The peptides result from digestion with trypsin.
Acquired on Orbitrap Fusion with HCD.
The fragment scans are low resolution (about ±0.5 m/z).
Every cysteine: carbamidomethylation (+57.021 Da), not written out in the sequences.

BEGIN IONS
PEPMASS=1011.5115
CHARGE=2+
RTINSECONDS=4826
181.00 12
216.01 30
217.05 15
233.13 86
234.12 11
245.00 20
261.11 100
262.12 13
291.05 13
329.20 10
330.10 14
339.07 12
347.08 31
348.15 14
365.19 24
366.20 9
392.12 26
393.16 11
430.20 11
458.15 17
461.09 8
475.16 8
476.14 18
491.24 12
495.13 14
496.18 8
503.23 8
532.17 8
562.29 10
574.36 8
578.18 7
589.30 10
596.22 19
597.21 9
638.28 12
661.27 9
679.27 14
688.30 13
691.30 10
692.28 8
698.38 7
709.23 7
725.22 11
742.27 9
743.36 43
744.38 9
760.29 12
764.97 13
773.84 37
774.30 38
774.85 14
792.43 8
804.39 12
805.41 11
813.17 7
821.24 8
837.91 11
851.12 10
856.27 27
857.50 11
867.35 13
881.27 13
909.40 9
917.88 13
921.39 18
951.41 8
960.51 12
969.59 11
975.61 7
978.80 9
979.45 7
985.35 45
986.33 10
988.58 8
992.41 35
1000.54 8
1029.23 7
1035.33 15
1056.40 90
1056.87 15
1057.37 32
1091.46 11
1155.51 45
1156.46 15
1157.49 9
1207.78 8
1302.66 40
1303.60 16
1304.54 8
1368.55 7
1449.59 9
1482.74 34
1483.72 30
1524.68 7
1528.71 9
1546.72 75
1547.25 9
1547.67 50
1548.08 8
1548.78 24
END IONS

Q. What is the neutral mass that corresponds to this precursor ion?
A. Neutral mass: 2021.008 Da; formula: (m/z − 1.00728) × 2.

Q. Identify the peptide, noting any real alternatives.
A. FLSQPFFVAEIFTGM[Oxidation]SGK
Assignment confidence: 0.99

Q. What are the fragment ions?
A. 291.05 = y(3), 495.13 = y(5), 596.22 = y(6), 743.36 = y(7), 856.27 = y(8), 985.35 = y(9), 1056.40 = y(10), 1155.51 = y(11), 1302.66 = y(12), 1449.59 = y(13), 1546.72 = y(14), 774.30 = y(14)++, 837.91 = y(15)++, 261.11 = b(2), 476.14 = b(4), 867.35 = b(7), 1528.71 = y(14)-H2O, 330.10 = b(3)-H2O, 458.15 = b(4)-H2O, 233.13 = a(2), 725.22 = y(7)-H2O or y(13)++, 597.21 = y(6) isotope, 744.38 = y(7) isotope, 986.33 = y(9) isotope, 1156.46 = y(11) isotope, 1303.60 = y(12) isotope

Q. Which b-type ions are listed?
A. b2, b4 and b7.

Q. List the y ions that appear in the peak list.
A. y3, y5, y6, y7, y8, y9, y10, y11, y12, y13, y14 and y15.